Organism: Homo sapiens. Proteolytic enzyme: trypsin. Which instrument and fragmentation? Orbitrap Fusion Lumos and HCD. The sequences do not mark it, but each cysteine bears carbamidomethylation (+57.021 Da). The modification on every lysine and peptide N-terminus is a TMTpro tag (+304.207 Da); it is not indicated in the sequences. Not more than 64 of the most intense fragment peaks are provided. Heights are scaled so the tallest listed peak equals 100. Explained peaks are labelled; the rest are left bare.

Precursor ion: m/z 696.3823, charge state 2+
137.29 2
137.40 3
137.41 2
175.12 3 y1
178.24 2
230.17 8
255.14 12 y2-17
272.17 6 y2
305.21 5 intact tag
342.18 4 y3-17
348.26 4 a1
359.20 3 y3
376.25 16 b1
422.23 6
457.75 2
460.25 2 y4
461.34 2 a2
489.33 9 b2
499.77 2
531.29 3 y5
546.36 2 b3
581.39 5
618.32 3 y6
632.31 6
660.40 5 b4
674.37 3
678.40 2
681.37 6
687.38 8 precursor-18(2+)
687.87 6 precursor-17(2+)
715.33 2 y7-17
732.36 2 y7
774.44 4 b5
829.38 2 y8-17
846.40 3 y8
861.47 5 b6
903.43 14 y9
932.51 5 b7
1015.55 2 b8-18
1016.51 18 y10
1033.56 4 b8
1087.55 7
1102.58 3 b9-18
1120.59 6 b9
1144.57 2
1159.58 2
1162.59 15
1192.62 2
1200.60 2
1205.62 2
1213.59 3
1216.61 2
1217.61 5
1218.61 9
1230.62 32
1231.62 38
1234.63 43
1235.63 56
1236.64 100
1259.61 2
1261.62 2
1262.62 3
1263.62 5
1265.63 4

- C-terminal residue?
  R = arginine.

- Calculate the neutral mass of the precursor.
  The calculation (m/z − 1.00728) × 2 returns 1390.750 Da.

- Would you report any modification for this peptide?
  Modifications to report: none.

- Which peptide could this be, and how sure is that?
  AIGNNSATSPR (prob. 0.99)

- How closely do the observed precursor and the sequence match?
  The expected m/z is 696.3817, making the error +0.8 ppm.

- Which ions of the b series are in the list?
  b1, b2, b3, b4, b5, b6, b7, b8 and b9.

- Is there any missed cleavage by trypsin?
  Missed cleavages: none.